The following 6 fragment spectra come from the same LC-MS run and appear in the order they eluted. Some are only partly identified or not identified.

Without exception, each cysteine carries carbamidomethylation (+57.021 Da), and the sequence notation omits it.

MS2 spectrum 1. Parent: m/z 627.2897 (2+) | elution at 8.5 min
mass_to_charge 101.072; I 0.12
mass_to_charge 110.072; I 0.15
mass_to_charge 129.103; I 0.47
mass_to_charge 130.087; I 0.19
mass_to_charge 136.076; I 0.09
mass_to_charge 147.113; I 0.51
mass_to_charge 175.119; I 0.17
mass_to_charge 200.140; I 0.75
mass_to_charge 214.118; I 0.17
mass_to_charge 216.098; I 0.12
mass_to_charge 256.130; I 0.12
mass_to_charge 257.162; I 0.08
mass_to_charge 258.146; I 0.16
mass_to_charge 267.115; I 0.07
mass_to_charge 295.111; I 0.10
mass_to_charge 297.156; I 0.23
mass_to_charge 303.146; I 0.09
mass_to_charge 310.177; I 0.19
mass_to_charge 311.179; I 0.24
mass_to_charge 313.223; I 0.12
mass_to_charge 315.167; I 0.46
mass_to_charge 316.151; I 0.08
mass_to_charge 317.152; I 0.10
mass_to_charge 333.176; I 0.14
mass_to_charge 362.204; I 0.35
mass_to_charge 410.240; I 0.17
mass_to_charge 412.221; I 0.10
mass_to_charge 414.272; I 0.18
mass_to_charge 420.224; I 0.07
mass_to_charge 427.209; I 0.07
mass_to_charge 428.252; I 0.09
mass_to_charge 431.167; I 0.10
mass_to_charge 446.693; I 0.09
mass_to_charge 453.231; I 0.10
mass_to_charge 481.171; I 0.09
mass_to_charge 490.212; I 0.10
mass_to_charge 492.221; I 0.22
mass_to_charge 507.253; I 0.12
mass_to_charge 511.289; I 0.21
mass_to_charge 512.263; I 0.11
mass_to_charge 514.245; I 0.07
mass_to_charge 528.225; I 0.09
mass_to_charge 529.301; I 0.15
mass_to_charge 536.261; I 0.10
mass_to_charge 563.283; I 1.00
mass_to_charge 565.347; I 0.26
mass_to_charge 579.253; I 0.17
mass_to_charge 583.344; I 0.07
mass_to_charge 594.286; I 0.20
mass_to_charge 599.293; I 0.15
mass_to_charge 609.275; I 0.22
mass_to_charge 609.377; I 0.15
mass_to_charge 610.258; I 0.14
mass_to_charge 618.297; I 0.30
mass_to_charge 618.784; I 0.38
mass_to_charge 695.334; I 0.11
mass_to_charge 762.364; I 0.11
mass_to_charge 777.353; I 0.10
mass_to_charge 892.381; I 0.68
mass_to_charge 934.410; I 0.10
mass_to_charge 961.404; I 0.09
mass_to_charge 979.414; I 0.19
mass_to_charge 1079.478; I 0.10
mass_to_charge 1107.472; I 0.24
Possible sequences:
1) YRGDSPTDSQK (0.99)
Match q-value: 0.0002 | Source protein: Succinate dehydrogenase assembly factor 2, mitochondrial (SDHAF2, Q9NX18) | Precursor neutral mass: 1252.565 Da | Stretches of unproven order: Y1-R2, G3-D4, P6-T7
Fragment matches: 101.07 immonium Q, 129.10 y1-H2O, 130.09 y1-NH3, 136.08 immonium Y, 147.11 y1, 257.16 y2-H2O, 258.15 y2-NH3, 303.15 b2-NH3, 362.20 y3, 446.69 b8^2, 490.21 b9^2, 492.22 b4, 579.25 b5, 618.78 precursor-NH3^2, 762.36 y7, 777.35 b7, 892.38 b8, 934.41 y9, 961.40 b9-H2O, 979.41 b9, 1079.48 a10, 1107.47 b10

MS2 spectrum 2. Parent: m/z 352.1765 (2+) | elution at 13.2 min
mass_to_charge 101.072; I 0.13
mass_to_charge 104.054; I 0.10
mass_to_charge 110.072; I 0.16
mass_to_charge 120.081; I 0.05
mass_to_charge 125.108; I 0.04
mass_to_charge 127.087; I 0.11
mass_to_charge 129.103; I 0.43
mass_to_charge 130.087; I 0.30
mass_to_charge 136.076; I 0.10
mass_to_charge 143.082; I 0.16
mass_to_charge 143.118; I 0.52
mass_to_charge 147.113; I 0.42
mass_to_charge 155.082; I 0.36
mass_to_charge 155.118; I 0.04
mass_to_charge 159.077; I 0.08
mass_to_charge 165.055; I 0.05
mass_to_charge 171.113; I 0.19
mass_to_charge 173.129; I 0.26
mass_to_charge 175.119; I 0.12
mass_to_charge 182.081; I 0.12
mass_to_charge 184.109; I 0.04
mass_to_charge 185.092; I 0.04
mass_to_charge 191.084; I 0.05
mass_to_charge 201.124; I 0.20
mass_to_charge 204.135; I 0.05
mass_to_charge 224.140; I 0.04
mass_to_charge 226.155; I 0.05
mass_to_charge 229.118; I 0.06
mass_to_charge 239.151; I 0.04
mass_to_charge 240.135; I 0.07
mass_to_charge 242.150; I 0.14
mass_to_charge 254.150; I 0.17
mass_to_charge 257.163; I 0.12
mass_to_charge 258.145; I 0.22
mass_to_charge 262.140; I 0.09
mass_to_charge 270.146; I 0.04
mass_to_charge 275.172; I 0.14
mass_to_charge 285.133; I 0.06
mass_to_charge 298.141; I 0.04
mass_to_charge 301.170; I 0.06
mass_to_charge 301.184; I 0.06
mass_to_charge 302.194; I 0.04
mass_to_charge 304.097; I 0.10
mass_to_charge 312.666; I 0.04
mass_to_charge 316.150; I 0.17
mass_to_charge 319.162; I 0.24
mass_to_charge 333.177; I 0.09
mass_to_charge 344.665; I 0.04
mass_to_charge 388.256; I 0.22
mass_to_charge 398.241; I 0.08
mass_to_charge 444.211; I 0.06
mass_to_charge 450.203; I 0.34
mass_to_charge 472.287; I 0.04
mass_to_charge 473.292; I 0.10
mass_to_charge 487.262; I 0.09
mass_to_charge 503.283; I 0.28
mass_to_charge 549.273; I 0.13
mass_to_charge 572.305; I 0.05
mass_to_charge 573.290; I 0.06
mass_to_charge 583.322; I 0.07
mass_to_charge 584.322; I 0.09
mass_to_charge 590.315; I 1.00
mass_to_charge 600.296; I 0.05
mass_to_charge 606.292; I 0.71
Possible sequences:
1) PGVMGDK (0.99)
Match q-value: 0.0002 | Source protein: Laminin subunit gamma-1 (LAMC1, P11047) | Precursor neutral mass: 702.338 Da | Stretches of unproven order: none
Fragment matches: 104.05 immonium M, 127.09 a2, 129.10 y1-H2O, 130.09 y1-NH3, 147.11 y1, 155.08 b2, 226.16 a3, 254.15 b3, 262.14 y2, 304.10 internal MGD, 319.16 y3, 450.20 y4, 549.27 y5, 606.29 y6

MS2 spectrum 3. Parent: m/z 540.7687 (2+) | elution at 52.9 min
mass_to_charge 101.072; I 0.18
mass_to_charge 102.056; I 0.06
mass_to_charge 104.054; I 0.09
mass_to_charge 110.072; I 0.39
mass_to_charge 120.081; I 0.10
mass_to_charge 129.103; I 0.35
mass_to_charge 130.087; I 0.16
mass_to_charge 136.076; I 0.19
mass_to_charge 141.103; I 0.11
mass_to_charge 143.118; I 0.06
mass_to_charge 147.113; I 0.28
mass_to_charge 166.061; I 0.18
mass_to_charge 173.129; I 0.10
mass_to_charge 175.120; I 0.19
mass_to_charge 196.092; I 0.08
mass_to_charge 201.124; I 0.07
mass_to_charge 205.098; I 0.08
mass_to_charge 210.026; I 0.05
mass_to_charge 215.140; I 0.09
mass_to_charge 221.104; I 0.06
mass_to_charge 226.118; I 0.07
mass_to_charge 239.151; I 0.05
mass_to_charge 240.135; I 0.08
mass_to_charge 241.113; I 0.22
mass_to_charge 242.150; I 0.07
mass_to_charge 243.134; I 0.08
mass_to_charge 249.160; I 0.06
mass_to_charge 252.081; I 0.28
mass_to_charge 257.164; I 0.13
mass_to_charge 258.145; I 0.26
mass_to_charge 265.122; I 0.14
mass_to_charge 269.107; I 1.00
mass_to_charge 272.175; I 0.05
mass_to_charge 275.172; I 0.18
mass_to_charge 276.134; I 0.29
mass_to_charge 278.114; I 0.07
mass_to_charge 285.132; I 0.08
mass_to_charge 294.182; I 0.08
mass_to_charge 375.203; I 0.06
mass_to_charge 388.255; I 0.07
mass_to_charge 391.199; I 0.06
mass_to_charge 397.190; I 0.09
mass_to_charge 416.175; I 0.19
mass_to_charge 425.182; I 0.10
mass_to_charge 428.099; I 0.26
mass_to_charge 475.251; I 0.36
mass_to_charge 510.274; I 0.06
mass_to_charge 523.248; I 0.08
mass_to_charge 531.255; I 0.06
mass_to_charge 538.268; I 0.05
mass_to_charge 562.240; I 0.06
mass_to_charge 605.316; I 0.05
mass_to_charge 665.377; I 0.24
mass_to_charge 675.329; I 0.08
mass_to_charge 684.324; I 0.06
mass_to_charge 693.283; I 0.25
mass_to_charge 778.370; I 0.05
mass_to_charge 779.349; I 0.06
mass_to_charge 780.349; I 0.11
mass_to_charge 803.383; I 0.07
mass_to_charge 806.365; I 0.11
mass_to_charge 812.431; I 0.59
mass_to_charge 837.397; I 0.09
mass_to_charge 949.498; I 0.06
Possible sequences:
1) MHFGGYIQK (0.99)
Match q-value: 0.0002 | Source protein: Troponin T, cardiac muscle (TNNT2, P45379) | Precursor neutral mass: 1079.523 Da | Stretches of unproven order: G4-Y6
Fragment matches: 101.07 immonium Q, 104.05 immonium M, 110.07 immonium H, 120.08 immonium F, 129.10 y1-H2O, 130.09 y1-NH3, 136.08 immonium Y, 147.11 y1, 205.10 internal FG, 241.11 a2, 242.15 internal IQ, 258.15 y2-NH3, 269.11 b2, 275.17 y2, 278.11 internal GGY, 388.26 y3, 391.20 internal GGYI, 416.18 b3, 425.18 internal FGGY, 475.25 y8^2, 693.28 b6, 778.37 a7, 806.37 b7, 812.43 y7, 949.50 y8

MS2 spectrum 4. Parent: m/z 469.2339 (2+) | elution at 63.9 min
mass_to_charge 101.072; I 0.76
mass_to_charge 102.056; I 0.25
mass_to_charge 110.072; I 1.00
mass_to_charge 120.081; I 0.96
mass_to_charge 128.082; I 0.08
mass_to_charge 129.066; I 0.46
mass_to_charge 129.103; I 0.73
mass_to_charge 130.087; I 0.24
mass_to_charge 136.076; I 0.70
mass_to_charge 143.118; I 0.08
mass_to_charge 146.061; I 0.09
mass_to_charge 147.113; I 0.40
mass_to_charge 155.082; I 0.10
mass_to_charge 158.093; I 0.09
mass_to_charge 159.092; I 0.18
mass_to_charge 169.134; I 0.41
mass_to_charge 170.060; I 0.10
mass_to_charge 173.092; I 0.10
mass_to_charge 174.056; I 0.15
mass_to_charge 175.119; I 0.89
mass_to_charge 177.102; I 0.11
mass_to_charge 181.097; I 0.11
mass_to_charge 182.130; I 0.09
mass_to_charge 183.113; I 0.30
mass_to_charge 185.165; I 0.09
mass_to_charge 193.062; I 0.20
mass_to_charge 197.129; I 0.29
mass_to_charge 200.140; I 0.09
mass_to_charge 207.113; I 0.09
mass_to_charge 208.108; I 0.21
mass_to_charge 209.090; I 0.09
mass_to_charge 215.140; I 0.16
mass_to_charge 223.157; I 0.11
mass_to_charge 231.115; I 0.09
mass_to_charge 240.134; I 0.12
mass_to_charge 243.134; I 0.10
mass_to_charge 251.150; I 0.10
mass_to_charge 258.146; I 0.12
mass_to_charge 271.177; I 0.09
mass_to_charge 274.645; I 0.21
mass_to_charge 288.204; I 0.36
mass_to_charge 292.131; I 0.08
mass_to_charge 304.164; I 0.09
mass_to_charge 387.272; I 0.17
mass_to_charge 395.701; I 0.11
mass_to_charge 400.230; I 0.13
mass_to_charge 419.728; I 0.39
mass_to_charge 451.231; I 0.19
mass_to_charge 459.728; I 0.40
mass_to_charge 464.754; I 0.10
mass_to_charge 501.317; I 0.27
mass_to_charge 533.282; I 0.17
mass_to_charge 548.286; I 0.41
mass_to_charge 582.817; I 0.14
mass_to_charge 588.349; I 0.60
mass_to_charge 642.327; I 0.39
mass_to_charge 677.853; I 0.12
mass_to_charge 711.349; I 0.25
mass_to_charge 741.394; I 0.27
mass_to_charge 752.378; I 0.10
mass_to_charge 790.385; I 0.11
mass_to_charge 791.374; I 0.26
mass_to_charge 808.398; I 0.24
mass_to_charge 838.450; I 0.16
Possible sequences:
1) QPYPFER isolated at M+1 (0.99)
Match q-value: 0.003 | Source protein: Mitochondrial coenzyme A transporter SLC25A42 (SLC25A42, Q86VD7) | Precursor neutral mass: 936.453 Da (M+1 peak) | Stretches of unproven order: none
Fragment matches: 101.07 a1, 102.06 immonium E, 120.08 immonium F, 136.08 immonium Y, 158.09 y1-NH3, 175.12 y1, 208.11 b2-H2O, 209.09 b2-NH3, 274.65 y4^2, 304.16 y2, 395.70 y6-H2O^2, 451.23 y3, 459.73 precursor-H2O^2, 548.29 y4, 711.35 y5, 790.39 y6-H2O, 791.37 y6-NH3, 808.40 y6

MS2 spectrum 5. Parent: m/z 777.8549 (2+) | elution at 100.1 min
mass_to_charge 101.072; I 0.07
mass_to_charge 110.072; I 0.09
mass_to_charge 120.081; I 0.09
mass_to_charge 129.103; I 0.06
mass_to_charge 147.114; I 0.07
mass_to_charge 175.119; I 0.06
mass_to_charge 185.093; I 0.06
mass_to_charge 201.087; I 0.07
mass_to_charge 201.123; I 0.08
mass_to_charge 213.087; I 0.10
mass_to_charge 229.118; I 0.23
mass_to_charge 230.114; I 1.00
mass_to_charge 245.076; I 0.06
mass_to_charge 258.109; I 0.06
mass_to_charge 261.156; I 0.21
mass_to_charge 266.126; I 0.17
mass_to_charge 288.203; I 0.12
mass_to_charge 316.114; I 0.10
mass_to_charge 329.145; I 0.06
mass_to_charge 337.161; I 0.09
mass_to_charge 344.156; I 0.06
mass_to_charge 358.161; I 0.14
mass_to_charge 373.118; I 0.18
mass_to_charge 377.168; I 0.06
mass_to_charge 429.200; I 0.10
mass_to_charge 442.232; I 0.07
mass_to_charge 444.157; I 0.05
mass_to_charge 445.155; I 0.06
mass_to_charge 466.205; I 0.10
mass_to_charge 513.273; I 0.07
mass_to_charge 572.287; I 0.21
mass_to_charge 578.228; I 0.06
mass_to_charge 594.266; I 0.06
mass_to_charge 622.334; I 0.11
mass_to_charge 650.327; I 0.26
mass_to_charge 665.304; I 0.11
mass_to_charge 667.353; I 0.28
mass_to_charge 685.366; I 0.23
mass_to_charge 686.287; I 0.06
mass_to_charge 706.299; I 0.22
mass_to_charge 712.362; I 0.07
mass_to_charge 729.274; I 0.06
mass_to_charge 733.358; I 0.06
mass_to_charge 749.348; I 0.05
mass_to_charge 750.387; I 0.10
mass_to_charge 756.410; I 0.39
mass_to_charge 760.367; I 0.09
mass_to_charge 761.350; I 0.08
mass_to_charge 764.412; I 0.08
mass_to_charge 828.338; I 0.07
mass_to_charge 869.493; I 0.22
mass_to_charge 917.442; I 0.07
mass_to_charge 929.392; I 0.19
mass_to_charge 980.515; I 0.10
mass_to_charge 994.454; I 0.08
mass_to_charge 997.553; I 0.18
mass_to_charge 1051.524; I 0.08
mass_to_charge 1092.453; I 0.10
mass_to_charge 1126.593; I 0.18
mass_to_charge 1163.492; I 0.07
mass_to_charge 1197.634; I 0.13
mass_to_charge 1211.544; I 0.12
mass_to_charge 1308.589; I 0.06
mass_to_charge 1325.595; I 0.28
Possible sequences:
1) SPFPVHVSEACNPN (0.75)
2) anything else (0.25)
Precursor neutral mass: 1553.695 Da
Fragment matches: 110.07 immonium H, 120.08 immonium F, 185.09 b2, 213.09 y2-NH3, 230.11 y2, 344.16 y3, 764.41 b7, 1051.52 b10, 1211.54 b11, 1325.60 b12

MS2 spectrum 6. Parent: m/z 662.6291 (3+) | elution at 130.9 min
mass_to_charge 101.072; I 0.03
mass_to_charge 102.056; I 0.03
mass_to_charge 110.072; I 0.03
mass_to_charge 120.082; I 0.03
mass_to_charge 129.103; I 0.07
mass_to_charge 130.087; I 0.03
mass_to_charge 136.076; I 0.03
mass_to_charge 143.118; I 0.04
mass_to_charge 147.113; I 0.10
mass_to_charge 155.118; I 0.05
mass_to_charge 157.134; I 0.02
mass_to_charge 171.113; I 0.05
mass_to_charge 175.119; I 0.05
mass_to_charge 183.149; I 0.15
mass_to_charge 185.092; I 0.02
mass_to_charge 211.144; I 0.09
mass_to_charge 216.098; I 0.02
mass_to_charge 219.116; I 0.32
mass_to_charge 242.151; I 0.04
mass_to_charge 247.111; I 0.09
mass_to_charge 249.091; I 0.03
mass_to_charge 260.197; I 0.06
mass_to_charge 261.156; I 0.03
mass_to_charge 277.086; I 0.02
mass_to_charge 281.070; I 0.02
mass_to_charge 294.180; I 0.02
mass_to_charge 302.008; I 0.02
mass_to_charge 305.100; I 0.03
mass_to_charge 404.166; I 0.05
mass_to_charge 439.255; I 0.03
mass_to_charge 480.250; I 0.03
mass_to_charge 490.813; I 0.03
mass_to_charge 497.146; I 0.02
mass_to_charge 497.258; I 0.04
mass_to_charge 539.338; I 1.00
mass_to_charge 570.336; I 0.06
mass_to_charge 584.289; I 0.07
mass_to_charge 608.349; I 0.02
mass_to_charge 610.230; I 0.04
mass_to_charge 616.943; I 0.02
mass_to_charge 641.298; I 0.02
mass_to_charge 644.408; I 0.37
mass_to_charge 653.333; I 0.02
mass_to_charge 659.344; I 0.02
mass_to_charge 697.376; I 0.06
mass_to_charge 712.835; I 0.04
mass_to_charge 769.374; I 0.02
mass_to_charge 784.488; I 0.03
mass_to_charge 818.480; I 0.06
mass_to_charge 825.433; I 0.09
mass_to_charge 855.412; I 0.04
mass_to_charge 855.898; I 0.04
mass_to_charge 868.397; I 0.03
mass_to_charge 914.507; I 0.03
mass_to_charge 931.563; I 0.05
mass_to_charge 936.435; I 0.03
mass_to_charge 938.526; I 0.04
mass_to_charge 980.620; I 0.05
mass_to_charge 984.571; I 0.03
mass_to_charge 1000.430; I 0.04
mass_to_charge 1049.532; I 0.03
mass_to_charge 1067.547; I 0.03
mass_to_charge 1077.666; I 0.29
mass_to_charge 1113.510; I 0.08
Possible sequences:
1) M[+15.9949]EGDLN[-17.0265]EMEIQLSHANR (0.35)
2) anything else (0.65)
Precursor neutral mass: 1984.865 Da
Fragment matches: 101.07 immonium Q, 102.06 immonium E, 110.07 immonium H, 175.12 y1, 249.09 a2, 277.09 b2, 497.26 y4, 584.29 y5, 641.30 precursor-CH4SO^3, 697.38 y6, 712.84 y12^2, 769.37 y13^2, 825.43 y7, 938.53 y8, 1067.55 y9

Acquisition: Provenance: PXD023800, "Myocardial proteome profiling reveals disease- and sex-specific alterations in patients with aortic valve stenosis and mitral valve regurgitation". Sample: Homo sapiens. Left ventricular myocardial biopsies from patients with aortic valve stenosis, mitral valve regurgitation and healthy donor hearts were profiled by label-free proteomics to find disease- and sex-specific protein changes. Individual samples were measured on an Orbitrap Fusion, and a pooled reference peptide mix from all groups was measured on a Q Exactive HF-X. Conditions of this sample: run type: pooled QC; method: Q Exactive HF-X, label-free data-dependent acquisition, unfractionated. Peptides were generated by digestion with trypsin. Precursors were fragmented using HCD.